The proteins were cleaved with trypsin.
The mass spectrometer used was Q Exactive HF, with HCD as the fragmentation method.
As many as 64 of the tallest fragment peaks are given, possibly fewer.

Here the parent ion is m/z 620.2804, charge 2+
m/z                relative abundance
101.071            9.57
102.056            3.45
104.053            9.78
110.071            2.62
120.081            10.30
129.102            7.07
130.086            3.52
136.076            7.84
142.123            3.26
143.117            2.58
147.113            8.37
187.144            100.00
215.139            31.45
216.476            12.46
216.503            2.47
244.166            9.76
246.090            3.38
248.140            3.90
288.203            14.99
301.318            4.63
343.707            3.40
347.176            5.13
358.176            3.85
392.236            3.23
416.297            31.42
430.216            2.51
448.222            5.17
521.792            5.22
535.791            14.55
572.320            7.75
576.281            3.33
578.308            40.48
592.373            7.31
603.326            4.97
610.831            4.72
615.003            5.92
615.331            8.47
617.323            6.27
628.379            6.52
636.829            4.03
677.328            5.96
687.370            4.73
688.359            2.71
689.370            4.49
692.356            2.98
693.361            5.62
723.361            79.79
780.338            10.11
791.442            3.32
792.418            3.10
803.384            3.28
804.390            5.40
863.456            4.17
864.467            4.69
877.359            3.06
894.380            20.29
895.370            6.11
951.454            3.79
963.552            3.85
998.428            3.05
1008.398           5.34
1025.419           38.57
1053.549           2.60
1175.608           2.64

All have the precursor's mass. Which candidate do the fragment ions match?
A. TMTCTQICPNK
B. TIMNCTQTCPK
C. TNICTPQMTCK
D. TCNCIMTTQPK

B; TIMNCTQTCPK.

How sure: 0.99
Assigned peaks:
y1: 147.113
y2: 244.166
y3: 347.176
y4: 448.222
y5: 576.281
y6: 677.328
y7: 780.338
y8: 894.380
y9: 1025.419
b2: 215.139
y1-18: 129.102
y1-17: 130.086
y4-18: 430.216
y8-17: 877.359
y9-17: 1008.398
a2: 187.144
int. MN: 246.090
immonium Q: 101.071
immonium M: 104.053